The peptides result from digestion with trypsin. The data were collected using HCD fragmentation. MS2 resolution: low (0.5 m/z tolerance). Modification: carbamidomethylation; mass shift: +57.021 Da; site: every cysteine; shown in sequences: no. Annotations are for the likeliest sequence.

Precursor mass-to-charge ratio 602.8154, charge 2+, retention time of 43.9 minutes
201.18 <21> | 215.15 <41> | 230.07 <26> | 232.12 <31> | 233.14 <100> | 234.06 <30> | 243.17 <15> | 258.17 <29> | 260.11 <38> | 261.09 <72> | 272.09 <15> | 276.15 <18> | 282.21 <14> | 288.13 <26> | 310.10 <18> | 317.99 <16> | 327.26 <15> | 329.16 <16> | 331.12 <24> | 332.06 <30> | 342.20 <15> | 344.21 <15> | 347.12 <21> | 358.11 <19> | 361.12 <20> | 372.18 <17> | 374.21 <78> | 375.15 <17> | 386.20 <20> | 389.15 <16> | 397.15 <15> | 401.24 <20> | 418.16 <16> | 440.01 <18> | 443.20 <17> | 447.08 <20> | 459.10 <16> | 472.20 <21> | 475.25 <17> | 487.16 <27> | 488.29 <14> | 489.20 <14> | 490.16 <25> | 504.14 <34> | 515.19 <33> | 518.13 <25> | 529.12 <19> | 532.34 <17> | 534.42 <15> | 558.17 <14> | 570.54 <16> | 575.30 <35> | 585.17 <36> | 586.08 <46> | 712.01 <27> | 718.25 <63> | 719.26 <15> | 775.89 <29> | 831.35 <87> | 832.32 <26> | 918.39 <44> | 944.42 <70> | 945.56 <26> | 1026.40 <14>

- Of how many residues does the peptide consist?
  Peptide length = 10 residues.

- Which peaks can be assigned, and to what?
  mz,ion
232.12,y2
361.12,y3
490.16,y4
718.25,y6
831.35,y7
944.42,y8
261.09,b2
374.21,b3
487.16,b4
233.14,a2
375.15,b3 M+1
719.26,y6 M+1
832.32,y7 M+1
945.56,y8 M+1

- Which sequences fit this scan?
    M[+15.9949]LLIDLEEGR, very high

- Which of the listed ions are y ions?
  y2, y3, y4, y6, y7 and y8.

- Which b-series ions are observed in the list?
  b2, b3 and b4.

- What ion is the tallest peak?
  mz=233.14; ion=a2; description=the first 2 residues (ML), charge 1+, minus CO